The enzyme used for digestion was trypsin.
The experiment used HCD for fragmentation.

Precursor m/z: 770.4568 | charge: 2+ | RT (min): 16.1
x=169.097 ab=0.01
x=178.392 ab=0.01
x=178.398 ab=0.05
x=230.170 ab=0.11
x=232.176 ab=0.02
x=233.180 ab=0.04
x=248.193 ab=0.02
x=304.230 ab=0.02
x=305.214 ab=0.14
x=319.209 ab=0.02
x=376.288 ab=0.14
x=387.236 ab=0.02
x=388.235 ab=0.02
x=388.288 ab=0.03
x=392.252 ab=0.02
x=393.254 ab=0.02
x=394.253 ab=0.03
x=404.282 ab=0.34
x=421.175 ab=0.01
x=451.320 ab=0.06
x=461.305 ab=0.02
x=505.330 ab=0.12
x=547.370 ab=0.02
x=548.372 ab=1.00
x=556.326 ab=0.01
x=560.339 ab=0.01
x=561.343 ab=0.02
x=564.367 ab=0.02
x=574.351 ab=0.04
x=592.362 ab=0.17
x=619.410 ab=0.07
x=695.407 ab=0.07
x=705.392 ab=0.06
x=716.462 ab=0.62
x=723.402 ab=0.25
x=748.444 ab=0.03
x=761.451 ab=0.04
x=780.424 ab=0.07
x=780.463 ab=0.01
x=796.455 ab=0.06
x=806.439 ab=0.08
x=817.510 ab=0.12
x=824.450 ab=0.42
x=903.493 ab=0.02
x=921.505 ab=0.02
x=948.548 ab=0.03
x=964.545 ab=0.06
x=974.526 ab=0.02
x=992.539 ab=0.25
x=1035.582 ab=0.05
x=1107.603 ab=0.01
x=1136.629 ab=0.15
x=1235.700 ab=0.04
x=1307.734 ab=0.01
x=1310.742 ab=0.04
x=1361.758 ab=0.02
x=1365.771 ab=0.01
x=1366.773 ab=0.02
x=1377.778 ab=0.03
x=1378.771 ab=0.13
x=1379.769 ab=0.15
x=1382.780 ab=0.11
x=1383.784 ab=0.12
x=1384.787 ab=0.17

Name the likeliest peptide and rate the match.
[+304.2071]-VTSMTPAPK[+304.2071]
How sure: firm, 99%

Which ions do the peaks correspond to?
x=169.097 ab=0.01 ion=internal-PA
x=178.392 ab=0.01 ion=n/a
x=178.398 ab=0.05 ion=n/a
x=230.170 ab=0.11 ion=n/a
x=232.176 ab=0.02 ion=n/a
x=233.180 ab=0.04 ion=n/a
x=248.193 ab=0.02 ion=n/a
x=304.230 ab=0.02 ion=n/a
x=305.214 ab=0.14 ion=tag ion
x=319.209 ab=0.02 ion=n/a
x=376.288 ab=0.14 ion=a1
x=387.236 ab=0.02 ion=n/a
x=388.235 ab=0.02 ion=n/a
x=388.288 ab=0.03 ion=n/a
x=392.252 ab=0.02 ion=n/a
x=393.254 ab=0.02 ion=n/a
x=394.253 ab=0.03 ion=n/a
x=404.282 ab=0.34 ion=b1
x=421.175 ab=0.01 ion=internal-TSMT
x=451.320 ab=0.06 ion=y1
x=461.305 ab=0.02 ion=n/a
x=505.330 ab=0.12 ion=b2
x=547.370 ab=0.02 ion=n/a
x=548.372 ab=1.00 ion=y2
x=556.326 ab=0.01 ion=n/a
x=560.339 ab=0.01 ion=n/a
x=561.343 ab=0.02 ion=n/a
x=564.367 ab=0.02 ion=a3
x=574.351 ab=0.04 ion=b3-18
x=592.362 ab=0.17 ion=b3
x=619.410 ab=0.07 ion=y3
x=695.407 ab=0.07 ion=a4
x=705.392 ab=0.06 ion=b4-18
x=716.462 ab=0.62 ion=y4
x=723.402 ab=0.25 ion=b4
x=748.444 ab=0.03 ion=n/a
x=761.451 ab=0.04 ion=prec-18^2+
x=780.424 ab=0.07 ion=n/a
x=780.463 ab=0.01 ion=n/a
x=796.455 ab=0.06 ion=a5
x=806.439 ab=0.08 ion=b5-18
x=817.510 ab=0.12 ion=y5
x=824.450 ab=0.42 ion=b5
x=903.493 ab=0.02 ion=b6-18
x=921.505 ab=0.02 ion=b6
x=948.548 ab=0.03 ion=y6
x=964.545 ab=0.06 ion=a7
x=974.526 ab=0.02 ion=b7-18
x=992.539 ab=0.25 ion=b7
x=1035.582 ab=0.05 ion=y7
x=1107.603 ab=0.01 ion=n/a
x=1136.629 ab=0.15 ion=y8
x=1235.700 ab=0.04 ion=n/a
x=1307.734 ab=0.01 ion=n/a
x=1310.742 ab=0.04 ion=n/a
x=1361.758 ab=0.02 ion=n/a
x=1365.771 ab=0.01 ion=n/a
x=1366.773 ab=0.02 ion=n/a
x=1377.778 ab=0.03 ion=n/a
x=1378.771 ab=0.13 ion=n/a
x=1379.769 ab=0.15 ion=n/a
x=1382.780 ab=0.11 ion=n/a
x=1383.784 ab=0.12 ion=n/a
x=1384.787 ab=0.17 ion=n/a

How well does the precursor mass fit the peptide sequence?
Calculated m/z 770.4566 implies an error of +0.2 ppm.